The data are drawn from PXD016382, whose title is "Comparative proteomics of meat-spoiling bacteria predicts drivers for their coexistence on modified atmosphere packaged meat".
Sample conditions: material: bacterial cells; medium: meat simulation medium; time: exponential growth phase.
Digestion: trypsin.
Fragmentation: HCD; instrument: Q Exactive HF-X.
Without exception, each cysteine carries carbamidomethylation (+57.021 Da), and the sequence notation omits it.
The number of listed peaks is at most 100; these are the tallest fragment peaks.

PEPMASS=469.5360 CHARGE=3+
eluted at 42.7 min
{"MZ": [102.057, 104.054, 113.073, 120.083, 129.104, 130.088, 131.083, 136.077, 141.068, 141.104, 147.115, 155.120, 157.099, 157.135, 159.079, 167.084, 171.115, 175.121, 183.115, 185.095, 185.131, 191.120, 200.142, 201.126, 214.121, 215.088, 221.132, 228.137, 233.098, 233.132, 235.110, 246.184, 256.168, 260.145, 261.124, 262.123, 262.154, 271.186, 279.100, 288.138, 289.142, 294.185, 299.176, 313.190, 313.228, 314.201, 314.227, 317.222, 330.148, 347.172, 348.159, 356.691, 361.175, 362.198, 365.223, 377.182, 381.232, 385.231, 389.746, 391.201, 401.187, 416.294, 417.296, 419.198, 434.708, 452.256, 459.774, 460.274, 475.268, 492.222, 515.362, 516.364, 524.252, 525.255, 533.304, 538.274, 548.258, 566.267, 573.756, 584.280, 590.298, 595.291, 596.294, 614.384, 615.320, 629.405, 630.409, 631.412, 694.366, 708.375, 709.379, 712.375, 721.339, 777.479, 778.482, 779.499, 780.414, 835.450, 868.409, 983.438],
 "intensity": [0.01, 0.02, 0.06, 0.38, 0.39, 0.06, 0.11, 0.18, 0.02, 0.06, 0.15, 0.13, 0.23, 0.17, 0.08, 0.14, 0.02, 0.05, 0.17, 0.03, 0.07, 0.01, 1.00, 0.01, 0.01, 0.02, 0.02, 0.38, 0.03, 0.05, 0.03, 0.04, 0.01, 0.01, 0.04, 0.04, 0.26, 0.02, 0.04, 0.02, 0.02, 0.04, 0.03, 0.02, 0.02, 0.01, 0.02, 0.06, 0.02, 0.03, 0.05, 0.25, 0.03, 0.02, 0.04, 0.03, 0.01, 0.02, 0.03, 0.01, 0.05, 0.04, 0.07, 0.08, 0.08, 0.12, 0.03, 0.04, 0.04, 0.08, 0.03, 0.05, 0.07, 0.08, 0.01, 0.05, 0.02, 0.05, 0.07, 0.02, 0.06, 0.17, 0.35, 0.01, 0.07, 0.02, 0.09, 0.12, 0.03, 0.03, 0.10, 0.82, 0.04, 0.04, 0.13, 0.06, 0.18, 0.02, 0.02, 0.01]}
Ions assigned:
175.121	y1
347.172	y3
475.268	y4
590.298	y5
721.339	y6
361.175	y6²⁺
868.409	y7
434.708	y7²⁺
983.438	y8
492.222	y8²⁺
573.756	y9²⁺
330.148	y3-NH3
102.057	a1
233.098	a2
104.054	imm(M)
120.083	imm(F)
136.077	imm(Y)
Peptide matches:
1. EMYDFMDKGDR [fairly confident]
Modifications: none | Elemental formula: C59H87N15O21S2 | Calculated monoisotopic mass: 1405.5642 Da | Intensity explained: 13% | Protein's organism: Carnobacterium maltaromaticum | Observed mass: 1405.586 Da
Probably co-isolated: NIPYSAFK [z=2] - y1 147.115, b2 228.137, y2 294.185, y3 365.223, y4 452.256, y5 615.320, y6 712.375